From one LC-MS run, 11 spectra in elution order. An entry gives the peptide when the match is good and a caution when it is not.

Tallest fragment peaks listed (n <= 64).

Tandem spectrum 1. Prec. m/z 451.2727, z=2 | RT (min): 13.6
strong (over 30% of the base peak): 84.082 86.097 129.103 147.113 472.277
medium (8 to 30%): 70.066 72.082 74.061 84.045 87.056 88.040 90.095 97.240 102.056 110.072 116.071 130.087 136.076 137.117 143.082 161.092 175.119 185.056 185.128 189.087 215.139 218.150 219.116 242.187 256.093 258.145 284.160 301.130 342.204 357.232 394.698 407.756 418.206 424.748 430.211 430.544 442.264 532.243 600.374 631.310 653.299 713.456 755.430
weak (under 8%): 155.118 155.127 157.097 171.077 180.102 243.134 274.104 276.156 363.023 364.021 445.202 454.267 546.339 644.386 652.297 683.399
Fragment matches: y1-H2O 129.103, L/I immonium 86.097, y1 147.113, K-NH3 immonium 84.082, b2 189.087, V immonium 72.082, y6 713.456, precursor-H2O^2 442.264, a2 161.092, y1-NH3 130.087, P immonium 70.066, y5 600.374, T immonium 74.061, y6^2 357.232, y7^2 407.756, b3-H2O 284.160, E immonium 102.056, E-H2O immonium 84.045, y2-H2O 258.145, b7 755.430, y2 276.156, b2-H2O 171.077, internal VPKE 454.267
Sequence: STLVPKEK (confidence 0.75)

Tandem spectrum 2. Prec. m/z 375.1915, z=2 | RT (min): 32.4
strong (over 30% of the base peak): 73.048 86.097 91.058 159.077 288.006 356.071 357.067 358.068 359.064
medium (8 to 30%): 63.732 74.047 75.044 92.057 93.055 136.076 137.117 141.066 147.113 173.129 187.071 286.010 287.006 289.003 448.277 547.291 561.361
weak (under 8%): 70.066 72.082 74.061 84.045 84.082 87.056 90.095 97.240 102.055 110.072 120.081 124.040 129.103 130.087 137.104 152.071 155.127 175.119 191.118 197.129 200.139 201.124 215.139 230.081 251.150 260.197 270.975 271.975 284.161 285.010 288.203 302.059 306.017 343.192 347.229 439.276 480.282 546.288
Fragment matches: -
Sequence: unidentified

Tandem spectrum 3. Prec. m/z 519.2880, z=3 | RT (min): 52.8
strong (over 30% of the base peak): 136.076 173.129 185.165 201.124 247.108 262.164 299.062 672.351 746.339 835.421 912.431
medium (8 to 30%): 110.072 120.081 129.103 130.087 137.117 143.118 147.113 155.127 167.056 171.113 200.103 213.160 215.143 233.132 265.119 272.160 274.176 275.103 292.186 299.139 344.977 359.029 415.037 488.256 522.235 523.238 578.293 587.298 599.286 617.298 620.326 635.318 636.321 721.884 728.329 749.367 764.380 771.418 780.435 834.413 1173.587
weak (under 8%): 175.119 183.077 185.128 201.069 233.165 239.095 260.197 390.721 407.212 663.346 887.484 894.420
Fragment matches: -
Sequence: none found

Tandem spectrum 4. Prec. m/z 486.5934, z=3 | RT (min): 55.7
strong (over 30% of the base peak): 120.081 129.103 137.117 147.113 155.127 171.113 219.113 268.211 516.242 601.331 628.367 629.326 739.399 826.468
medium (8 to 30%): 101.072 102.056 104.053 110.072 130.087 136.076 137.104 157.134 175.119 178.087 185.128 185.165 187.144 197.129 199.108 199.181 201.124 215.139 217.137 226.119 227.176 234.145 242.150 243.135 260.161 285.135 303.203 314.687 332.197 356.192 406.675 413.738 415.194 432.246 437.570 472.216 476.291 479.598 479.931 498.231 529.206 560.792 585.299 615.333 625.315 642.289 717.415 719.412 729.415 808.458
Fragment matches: y5-H2O 628.367, y1-H2O 129.103, y1 147.113, F immonium 120.081, y6 717.415, b5 642.289, H immonium 110.072, y1-NH3 130.087, y5-H2O^2 314.687, y11^3 437.570, b2 285.135, E immonium 102.056, b4 529.206
Sequence: FHEDIVAEKLEK (confidence 0.75)

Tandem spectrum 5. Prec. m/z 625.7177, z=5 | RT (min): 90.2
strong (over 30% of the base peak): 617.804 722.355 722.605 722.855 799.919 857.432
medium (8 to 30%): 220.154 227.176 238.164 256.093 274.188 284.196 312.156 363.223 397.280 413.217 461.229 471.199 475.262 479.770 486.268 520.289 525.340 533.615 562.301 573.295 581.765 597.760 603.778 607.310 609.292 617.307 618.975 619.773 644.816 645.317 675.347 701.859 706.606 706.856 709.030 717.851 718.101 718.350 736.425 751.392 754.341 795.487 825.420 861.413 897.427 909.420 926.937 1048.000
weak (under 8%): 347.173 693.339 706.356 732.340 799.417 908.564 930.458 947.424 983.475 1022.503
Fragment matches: -
Sequence: none found

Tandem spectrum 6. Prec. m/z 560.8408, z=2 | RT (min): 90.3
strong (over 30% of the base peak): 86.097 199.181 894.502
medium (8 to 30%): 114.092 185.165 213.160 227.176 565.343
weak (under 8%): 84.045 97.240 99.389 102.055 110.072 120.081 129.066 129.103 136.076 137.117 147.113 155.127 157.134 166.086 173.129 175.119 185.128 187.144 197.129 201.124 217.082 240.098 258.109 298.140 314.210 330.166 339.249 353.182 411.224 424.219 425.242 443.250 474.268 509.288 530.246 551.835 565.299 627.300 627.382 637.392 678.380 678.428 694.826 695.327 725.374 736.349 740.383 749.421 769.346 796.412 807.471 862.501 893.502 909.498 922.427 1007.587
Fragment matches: -
Sequence: unknown

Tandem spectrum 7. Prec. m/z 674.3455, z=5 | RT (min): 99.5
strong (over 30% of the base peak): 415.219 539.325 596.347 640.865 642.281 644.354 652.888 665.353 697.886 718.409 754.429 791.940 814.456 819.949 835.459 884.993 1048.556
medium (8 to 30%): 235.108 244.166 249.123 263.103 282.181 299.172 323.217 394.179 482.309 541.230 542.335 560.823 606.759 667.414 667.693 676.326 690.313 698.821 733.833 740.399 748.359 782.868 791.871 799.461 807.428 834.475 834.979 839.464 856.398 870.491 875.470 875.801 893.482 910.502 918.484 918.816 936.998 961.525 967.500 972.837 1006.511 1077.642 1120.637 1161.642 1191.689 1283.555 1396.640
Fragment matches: -
Sequence: unknown

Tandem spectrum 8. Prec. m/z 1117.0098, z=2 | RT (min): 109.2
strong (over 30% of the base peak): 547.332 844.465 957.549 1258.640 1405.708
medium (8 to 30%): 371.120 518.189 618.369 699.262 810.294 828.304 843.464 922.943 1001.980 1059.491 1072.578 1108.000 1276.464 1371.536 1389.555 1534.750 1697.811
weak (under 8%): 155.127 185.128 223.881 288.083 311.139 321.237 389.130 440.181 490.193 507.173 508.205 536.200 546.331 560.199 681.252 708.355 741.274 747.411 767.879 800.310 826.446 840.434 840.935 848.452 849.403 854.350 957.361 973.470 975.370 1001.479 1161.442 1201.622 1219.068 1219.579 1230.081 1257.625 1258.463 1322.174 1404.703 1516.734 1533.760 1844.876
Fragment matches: -
Sequence: not identified

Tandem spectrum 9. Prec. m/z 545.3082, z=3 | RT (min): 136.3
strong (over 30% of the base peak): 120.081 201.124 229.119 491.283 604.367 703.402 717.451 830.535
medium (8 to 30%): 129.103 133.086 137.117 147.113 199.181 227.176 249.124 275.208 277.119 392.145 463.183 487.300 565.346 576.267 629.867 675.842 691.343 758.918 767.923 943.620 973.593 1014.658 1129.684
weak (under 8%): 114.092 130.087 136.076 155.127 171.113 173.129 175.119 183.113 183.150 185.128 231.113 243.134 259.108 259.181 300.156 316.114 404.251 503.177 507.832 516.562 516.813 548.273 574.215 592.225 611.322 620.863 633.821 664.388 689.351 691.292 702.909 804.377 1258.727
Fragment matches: y6 717.451, F immonium 120.081, y7 830.535, y5 604.367, y2 275.208, y1-H2O 129.103, y1 147.113, y1-NH3 130.087, b5 548.273, y3 404.251, a2 171.113
Sequence: TPFTTQQLLSLEKK (confidence 0.85)
Chemical formula: C74H124N18O23 | Theoretical neutral mass: 1632.9087 Da | Explained intensity: 25% | Cleavages seen: 7 of 13 | Species: Drosophila melanogaster

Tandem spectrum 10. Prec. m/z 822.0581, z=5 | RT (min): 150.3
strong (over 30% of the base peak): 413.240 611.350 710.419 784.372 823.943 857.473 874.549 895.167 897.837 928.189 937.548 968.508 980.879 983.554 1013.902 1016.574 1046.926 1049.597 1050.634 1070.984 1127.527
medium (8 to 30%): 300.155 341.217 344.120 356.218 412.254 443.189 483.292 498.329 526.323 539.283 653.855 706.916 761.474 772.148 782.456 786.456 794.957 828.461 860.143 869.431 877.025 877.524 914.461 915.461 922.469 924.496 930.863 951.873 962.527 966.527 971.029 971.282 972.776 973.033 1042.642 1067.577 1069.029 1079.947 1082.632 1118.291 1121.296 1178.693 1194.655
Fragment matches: y28^3 1013.902, y27^3 980.879, y29^3 1046.926, y24^3 895.167, y23^3 857.473, b4 413.240, b9 968.508, y25^3 928.189, b10 1067.577, internal NND 344.120, b23-H2O^2 1194.655, y30^3 1079.947, y26^3 951.873, b3 356.218, internal IEG 300.155, y22^3 828.461, internal NNDV 443.189, b8 869.431, a5 498.329, y14^2 782.456, b5 526.323, y31^3 1118.291
Sequence: LIEGINNDVVVSAVLSGSHIFIQHPLHPSHPSLPLLQK (confidence 0.90)
Chemical formula: C188H301N51O52 | Theoretical neutral mass: 4105.2477 Da | Explained intensity: 34% | Cleavages seen: 14 of 37 | Species: Drosophila melanogaster

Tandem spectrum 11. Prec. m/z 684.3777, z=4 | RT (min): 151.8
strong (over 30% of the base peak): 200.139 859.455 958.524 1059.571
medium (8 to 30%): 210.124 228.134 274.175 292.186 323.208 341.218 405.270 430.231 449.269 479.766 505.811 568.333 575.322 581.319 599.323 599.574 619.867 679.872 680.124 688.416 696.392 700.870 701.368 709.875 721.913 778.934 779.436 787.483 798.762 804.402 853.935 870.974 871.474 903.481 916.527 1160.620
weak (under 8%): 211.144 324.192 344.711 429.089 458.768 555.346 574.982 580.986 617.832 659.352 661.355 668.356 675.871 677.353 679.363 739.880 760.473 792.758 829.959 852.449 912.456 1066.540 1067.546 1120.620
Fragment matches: -
Sequence: no peptide assigned

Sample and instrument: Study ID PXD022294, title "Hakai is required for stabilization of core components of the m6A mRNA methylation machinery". Sample species: Drosophila melanogaster. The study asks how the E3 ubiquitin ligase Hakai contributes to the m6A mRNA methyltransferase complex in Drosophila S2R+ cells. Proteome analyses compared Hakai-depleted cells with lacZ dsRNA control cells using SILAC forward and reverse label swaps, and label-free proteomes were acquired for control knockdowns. Conditions of this sample: strain: S2R+; material: cells; silac mix: Hakai knockdown (heavy) vs lacZ control knockdown (light), forward. The sample was digested using trypsin. The instrument was Q Exactive Plus, and the fragmentation method was HCD.